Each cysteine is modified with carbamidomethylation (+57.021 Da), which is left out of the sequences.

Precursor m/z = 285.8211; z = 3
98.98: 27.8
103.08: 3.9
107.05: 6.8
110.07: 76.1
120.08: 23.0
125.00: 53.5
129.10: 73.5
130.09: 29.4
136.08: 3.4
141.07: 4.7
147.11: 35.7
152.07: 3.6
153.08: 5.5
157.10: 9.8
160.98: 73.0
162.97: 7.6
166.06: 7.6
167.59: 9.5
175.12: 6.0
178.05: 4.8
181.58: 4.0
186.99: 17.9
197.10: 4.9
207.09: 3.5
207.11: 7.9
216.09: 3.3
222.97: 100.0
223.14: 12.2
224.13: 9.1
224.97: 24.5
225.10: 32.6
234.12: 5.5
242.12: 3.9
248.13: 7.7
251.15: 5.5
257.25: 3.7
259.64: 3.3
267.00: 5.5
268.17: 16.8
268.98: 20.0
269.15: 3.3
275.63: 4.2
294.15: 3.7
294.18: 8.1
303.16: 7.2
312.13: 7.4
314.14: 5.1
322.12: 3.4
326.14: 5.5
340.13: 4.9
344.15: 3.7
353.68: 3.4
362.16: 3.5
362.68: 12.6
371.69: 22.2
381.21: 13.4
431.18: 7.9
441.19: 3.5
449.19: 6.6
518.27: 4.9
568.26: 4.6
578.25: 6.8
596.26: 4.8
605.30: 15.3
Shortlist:
- IHSHSFK, 99%
Chemical formula: C39H58N12O10 | Monoisotopic mass: 854.4399 Da | Error: +1.8 ppm | Matched intensity: 39% | Cleavages seen: 6 of 6 | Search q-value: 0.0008 | Protein: Fibronectin type-III domain-containing protein 3A (FNDC3A, Q9Y2H6) | Neutral mass: 854.441 Da | Residues whose order the peaks leave open: none
Identified fragments: 110.07 (immonium H); 120.08 (immonium F); 129.10 (y(1)-H2O); 130.09 (y(1)-NH3); 147.11 (y(1)); 248.13 (y(6)^3+); 251.15 (b(2)); 259.64 (y(4)^2+); 294.15 (y(5)-H2O^2+); 294.18 (y(2)); 303.16 (y(5)^2+); 312.13 (internal-SHS); 344.15 (internal-HSH-H2O); 362.16 (internal-HSH); 362.68 (y(6)-H2O^2+); 371.69 (y(6)^2+); 381.21 (y(3)); 449.19 (internal-HSHS); 518.27 (y(4)); 605.30 (y(5))

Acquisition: The specimen is from Homo sapiens. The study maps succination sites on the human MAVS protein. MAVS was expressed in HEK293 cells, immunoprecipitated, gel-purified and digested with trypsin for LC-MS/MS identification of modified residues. Sample details: strain: HEK293; material: immunoprecipitated MAVS protein gel band; genotype: MAVS overexpression (plasmid transfection); time: 24 h after transfection; extract: MAVS immunoprecipitation, in-gel trypsin digest. Digestion of the proteins employed trypsin. Recorded with HCD fragmentation (instrument: Orbitrap Exploris 480).